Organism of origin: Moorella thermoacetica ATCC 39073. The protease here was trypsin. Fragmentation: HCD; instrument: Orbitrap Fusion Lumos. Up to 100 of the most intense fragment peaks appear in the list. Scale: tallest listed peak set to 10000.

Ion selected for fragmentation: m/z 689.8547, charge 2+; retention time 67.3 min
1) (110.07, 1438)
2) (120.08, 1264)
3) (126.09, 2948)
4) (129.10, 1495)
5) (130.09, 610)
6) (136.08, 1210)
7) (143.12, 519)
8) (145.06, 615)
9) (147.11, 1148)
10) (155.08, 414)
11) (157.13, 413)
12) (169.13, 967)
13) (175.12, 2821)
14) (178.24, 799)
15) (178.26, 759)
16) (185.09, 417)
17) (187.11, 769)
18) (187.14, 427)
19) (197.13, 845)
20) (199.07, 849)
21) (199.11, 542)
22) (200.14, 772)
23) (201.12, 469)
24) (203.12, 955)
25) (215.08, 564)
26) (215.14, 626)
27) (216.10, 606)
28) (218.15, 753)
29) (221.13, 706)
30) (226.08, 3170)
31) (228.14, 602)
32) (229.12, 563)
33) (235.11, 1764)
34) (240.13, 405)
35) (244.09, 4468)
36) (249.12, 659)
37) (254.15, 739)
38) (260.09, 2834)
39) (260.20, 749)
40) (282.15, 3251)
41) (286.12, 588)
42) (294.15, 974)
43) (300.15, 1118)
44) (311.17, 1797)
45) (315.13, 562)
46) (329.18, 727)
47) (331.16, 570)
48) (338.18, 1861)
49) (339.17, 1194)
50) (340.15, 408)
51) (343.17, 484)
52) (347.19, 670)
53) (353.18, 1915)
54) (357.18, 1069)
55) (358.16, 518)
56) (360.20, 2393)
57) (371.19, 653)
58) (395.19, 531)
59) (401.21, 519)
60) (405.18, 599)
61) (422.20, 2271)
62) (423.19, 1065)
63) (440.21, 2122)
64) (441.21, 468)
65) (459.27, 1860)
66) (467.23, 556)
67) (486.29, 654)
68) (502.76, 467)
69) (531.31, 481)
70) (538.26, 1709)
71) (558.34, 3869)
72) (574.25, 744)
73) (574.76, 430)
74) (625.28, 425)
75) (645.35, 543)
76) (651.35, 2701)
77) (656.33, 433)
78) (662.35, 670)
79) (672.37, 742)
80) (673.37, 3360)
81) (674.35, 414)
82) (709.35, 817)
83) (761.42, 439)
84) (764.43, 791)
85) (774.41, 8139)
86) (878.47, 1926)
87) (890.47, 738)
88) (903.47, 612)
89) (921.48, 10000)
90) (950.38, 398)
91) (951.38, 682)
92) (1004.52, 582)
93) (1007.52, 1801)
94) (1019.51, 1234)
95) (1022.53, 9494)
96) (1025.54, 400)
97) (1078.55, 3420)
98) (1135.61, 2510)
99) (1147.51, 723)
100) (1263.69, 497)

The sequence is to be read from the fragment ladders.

The precursor's neutral mass is 1377.695 Da, given m/z 689.8547 and charge 2+.

y series, read from the C-terminus, starting from water plus a proton (19.018):
y1 175.12: +156.10 = R
y3 360.20: +185.08 = a mass that would fit A + N, or G + Q
y4 459.27: +99.07 = V
y5 558.34: +99.07 = V
y6 673.37: +115.03 = D
y7 774.41: +101.04 = T
y8 921.48: +147.07 = F
y9 1022.53: +101.05 = T
y10 1135.61: +113.08 = L/I
From: last y ion; to: whole peptide (MH+); difference: 243.09 = a mass that would fit D + Q, or E + N, or G + W

b ladder, read from the N-terminal end, beginning with a proton (1.007):
b2 244.09: +243.08 = a mass that would fit D + Q, or E + N, or G + W
b3 357.18: +113.09 = L/I
b ion 1019.51: +662.33 = a gap that this step does not resolve
Subtracting water and the last b ion from MH+: 341.18 = a gap that this step does not resolve

Putting the steps together: [243.08]LTFTDVV[185.08]R. This is not a full sequence. Each L may be isoleucine.

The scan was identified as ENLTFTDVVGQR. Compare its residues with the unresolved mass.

The gap of 243.08 is EN, calculated 243.086.
The gap of 185.08 is GQ, calculated 185.080.
The peptide's calculated mass is 1377.689 Da.

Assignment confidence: 99%
Ions assigned: immonium F (120.08) | y1+ (175.12) | internal-LT-CO (187.14) | internal-LT-H2O (197.13) | internal-NL-CO (200.14) | internal-LT (215.14) | a2+ (216.10) | internal-TF-CO (221.13) | b2-H2O+ (226.08) | internal-NL (228.14) | b2+ (244.09) | internal-TF (249.12) | a3+ (329.18) | b3-H2O+ (339.17) | b3-NH3+ (340.15) | y3-NH3+ (343.17) | b3+ (357.18) | y3+ (360.20) | internal-DVVG (371.19) | b4-H2O+ (440.21) | y4+ (459.27) | y9-H2O++ (502.76) | y5+ (558.34) | y6-NH3+ (656.33) | y6+ (673.37) | y7+ (774.41) | y8-H2O+ (903.47) | y8+ (921.48) | y9-H2O+ (1004.52) | b9+ (1019.51) | y9+ (1022.53) | y10+ (1135.61)